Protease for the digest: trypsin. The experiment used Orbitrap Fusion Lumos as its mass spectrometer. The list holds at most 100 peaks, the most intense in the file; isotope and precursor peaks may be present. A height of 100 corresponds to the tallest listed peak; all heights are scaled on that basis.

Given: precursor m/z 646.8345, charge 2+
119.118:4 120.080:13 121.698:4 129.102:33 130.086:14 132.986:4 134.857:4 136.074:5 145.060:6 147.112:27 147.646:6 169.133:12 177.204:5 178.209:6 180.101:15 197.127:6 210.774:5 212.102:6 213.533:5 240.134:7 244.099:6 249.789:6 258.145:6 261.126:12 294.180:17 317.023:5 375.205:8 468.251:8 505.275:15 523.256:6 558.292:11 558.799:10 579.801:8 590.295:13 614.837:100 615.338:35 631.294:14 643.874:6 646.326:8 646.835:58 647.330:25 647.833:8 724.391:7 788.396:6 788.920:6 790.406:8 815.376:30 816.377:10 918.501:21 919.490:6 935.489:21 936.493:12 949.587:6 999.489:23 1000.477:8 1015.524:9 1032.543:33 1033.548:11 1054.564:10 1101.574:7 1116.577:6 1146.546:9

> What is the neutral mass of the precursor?
1291.654 Da [(m/z − 1.00728) × 2].

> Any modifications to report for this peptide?
Yes. Modification(s): oxidation on M2.

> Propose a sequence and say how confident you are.
1) LM[Oxidation]LEREPNFK [confident]

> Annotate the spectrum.
614.837 prec-CH4SO^2, 646.835 prec^2, 615.338 prec-CH4SO^2+i, 129.102 y1-H2O, 1032.543 y8, 147.112 y1, 999.489 b8, 935.489 b8-CH4SO, 294.180 y2, 505.275 y4, 130.086 y1-NH3, 590.295 y9^2, 120.080 immonium F, 936.493 b8-CH4SO+i, 261.126 b2, 558.292 y9-CH4SO^2, 1033.548 y8+i, 558.799 y9-CH4SO^2+i, 1015.524 y8-NH3, 1146.546 b9, 724.391 b6-CH4SO, 788.396 b6, 197.127 b2-CH4SO

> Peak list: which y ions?
y1, y2, y4, y8 and y9.

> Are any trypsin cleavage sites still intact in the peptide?
After R5; 1 in total.

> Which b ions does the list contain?
b2, b6, b8 and b9.